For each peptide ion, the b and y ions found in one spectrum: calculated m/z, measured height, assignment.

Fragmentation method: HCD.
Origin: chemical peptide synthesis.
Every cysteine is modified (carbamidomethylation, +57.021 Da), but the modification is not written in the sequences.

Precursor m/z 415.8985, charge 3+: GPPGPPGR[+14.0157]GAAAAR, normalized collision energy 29
• 155.081	9 [b2]
• 175.119	2 [y1]
• 420.744	2 [y9++]
• 469.270	6 [y10++]
• 497.781	13 [y11++]
• 546.307	100 [y12++]

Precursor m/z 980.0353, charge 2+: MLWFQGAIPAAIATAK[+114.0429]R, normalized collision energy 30
• 175.119	2 [y1]
• 245.132	4 [b2]
• 431.211	13 [b3]
• 488.294	1 [y3]
• 578.280	4 [b4]
• 589.342	2 [y4]
• 660.379	5 [y5]
• 706.338	4 [b5]
• 763.360	2 [b6]
• 773.463	3 [y6]
• 834.397	8 [b7]
• 844.500	3 [y7]
• 915.537	1 [y8]
• 947.481	4 [b8]
• 1012.590	100 [y9]
• 1125.674	15 [y10]
• 1196.711	6 [y11]
• 1253.732	23 [y12]
• 1381.791	10 [y13]
• 1528.859	5 [y14]

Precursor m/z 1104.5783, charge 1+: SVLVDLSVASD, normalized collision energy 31
• 187.108	33 [b2]
• 292.114	7 [y3]
• 300.192	100 [b3]
• 399.260	25 [b4]
• 514.287	52 [b5]
• 627.371	21 [b6]
• 714.403	12 [b7]
• 813.472	5 [b8]

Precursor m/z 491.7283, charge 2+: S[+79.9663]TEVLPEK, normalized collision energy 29
• 147.113	21 [y1]
• 269.053	4 [b2]
• 276.155	4 [y2]
• 373.208	100 [y3]
• 398.096	6 [b3]
• 486.292	43 [y4]
• 497.164	3 [b4]
• 585.361	55 [y5]
• 714.403	34 [y6]
• 815.451	11 [y7]